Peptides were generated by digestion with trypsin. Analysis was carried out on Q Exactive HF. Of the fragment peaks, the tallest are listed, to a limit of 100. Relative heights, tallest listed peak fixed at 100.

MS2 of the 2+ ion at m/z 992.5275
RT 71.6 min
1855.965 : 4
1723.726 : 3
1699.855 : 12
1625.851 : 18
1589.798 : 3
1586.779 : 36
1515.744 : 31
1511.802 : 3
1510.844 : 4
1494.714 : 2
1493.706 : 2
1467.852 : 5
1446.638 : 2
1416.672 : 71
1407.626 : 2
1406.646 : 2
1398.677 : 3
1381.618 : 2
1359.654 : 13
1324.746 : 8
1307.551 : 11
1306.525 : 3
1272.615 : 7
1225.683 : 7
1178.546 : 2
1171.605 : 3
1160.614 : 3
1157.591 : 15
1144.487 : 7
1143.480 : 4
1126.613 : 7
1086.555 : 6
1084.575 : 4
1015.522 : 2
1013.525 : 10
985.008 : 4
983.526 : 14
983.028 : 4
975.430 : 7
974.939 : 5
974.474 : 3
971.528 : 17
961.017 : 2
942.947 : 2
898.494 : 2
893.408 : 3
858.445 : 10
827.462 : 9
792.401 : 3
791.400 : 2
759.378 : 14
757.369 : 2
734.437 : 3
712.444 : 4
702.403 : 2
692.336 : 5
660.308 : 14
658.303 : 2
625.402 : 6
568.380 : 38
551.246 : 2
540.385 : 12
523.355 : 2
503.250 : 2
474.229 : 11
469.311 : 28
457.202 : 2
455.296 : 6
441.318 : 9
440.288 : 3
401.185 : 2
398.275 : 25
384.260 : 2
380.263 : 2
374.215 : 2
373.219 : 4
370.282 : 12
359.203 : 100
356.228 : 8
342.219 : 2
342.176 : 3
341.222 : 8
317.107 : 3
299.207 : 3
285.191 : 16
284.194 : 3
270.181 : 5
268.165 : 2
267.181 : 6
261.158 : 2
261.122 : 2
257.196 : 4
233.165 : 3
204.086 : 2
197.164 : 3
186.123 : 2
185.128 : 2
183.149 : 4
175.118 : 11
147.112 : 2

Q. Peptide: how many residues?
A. The peptide is 19 residues long.

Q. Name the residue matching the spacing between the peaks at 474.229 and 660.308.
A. Peak-to-peak difference 186.079; matches tryptophan (W), residue mass 186.079.

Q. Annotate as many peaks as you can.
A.
175.118: y1
359.203: y3
474.229: y4
660.308: y5
759.378: y6
858.445: y7
971.528: y8
1086.555: y9
1157.591: y10
1272.615: y11
1359.654: y12
1416.672: y13
1515.744: y14
1586.779: y15
1699.855: y16
1855.965: y18
186.123: b2
285.191: b3
398.275: b4
469.311: b5
568.380: b6
625.402: b7
827.462: b9
898.494: b10
1013.525: b11
1126.613: b12
1225.683: b13
1324.746: b14
1625.851: b16
342.176: y3-NH3
457.202: y4-NH3
267.181: b3-H2O
268.165: b3-NH3
380.263: b4-H2O
257.196: a3
370.282: a4
441.318: a5
540.385: a6
983.526: precursor-H2O(2+)
185.128: int(IA)
270.181: int(GVI)
284.194: int(VIA)

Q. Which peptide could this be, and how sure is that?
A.
1. KGVIAVGSDADIVVWDPSR	very high

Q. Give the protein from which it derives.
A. dihydropyrimidinase (A0A7M7H885), residues 401 to 419; number of other genes with the same peptide: 1.

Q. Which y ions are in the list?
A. y1, y3, y4, y5, y6, y7, y8, y9, y10, y11, y12, y13, y14, y15, y16 and y18.